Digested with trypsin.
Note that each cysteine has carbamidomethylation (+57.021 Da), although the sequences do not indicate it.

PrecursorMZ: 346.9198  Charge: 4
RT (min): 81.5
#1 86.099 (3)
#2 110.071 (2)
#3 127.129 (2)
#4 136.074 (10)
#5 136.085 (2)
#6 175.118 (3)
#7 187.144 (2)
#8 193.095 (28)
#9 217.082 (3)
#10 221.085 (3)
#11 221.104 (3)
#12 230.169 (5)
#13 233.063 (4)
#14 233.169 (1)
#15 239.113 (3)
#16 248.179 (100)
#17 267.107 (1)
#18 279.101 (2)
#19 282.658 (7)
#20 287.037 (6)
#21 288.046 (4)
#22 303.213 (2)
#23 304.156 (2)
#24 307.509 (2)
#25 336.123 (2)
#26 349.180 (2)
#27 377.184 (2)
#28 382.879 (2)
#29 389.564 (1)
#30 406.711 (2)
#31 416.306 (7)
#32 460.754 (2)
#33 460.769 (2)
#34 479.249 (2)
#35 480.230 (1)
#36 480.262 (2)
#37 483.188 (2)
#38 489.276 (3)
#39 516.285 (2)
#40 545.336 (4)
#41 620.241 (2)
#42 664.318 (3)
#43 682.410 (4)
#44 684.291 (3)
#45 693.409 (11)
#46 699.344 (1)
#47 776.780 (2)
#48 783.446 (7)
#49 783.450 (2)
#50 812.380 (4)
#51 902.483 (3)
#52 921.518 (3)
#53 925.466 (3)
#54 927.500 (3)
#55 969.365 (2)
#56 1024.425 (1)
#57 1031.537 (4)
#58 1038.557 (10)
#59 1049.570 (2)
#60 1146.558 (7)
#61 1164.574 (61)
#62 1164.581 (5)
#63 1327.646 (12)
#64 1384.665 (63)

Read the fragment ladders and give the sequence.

In neutral form, the 4+ precursor at m/z 346.9198 has a mass of 1383.650 Da.

Starting from water plus a proton (19.018), the y series reads from the C-terminus:
y1 175.118: +156.100 = R
y2 303.213: +128.095 = K
y3 416.306: +113.093 = L/I
y4 545.336: +129.030 = E
y5 682.410: +137.074 = H
y6 783.446: +101.036 = T
y? 1164.574: +381.128 = a gap of unknown composition
y? 1327.646: +163.072 = Y
The whole peptide (MH+) lies 57.01 above the last y ion, matching G

The b series goes from the N-terminus, and its starting value is a proton (1.007):
b? 336.123: +335.116 = a gap of unknown composition
b? 969.365: +633.242 = a gap of unknown composition
Step from the final b ion to the whole peptide (MH+ - H2O): 397.28 = a gap of unknown composition

Across the two ladders, b 336.123 to the complement of y 1164.574: 115.03 = D
Across the two ladders, b 336.123 to the complement of y 783.446: 266.10 = perhaps E + H (order unknown)

Together the steps give GYD(266.10 Da)THELKR, with each open stretch written as its mass. L = Leu or Ile.

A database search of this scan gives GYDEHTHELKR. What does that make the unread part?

- EH: calculated 266.102, observed 266.10
Total: 1383.653 Da calculated, 1383.650 Da from the precursor.

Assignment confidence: firm, 99%
Fragment ions: y1 +R = 175.118, y2 +K = 303.213, y3 +L = 416.306, y4 +E = 545.336, y5 +H = 682.410, y6 +T = 783.446, y7++ +H = 460.754, y7+++ = 307.509, y9 +DE = 1164.574, y10 +Y = 1327.646, y10++ = 664.318, b3 +GYD = 336.123, b8 = 969.365, y7-H2O = 902.483, y8-H2O = 1031.537, y9-H2O = 1146.558, a2 = 193.095, p = 1384.665, imm L/I = 86.099, imm H = 110.071, imm Y = 136.074